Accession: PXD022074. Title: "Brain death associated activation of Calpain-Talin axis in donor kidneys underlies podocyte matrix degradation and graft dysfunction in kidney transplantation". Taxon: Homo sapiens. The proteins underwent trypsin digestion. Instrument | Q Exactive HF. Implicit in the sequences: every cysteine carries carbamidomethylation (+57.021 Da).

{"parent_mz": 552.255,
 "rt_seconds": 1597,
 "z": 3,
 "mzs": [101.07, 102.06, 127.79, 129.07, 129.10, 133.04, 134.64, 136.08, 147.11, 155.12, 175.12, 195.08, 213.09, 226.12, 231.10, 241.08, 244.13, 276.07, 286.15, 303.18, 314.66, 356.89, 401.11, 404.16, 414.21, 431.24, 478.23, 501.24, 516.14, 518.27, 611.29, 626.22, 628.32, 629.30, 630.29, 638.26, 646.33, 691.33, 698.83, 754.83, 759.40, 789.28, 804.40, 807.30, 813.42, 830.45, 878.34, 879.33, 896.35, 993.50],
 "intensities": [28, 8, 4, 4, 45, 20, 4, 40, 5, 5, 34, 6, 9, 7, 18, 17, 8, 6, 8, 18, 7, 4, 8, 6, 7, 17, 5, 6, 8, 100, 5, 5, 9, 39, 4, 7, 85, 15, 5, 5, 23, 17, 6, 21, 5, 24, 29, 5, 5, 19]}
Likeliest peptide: EECDKYALQSQQR
Assignment confidence: very strong, 99%
Molecular formula: C67H107N21O26S; Calculated mass: 1653.7417 Da; Share of listed intensity explained: 80%; Backbone bonds with an ion: 9 of 12; Species: Homo sapiens; Precursor neutral mass: 1653.743 Da; Stretches of unproven order: C3-K5
What each peak is: 175.12 is y1 | 303.18 is y2 | 431.24 is y3 | 518.27 is y4 | 646.33 is y5 | 759.40 is y6 | 830.45 is y7 | 993.50 is y8 | 698.83 is y11++ | 896.35 is b7 | 286.15 is y2-NH3 | 414.21 is y3-NH3 | 501.24 is y4-NH3 | 628.32 is y5-H2O | 629.30 is y5-NH3 | 314.66 is y5-H2O++ | 813.42 is y7-NH3 | 241.08 is b2-H2O | 401.11 is b3-H2O | 516.14 is b4-H2O | 807.30 is b6-H2O | 878.34 is b7-H2O | 102.06 is a1 | 231.10 is a2 | 244.13 is int(DK) | 276.07 is int(CD) | 404.16 is int(CDK) | 478.23 is int(DKYA) | 101.07 is Q immonium | 133.04 is C(cam) immonium | 136.08 is Y immonium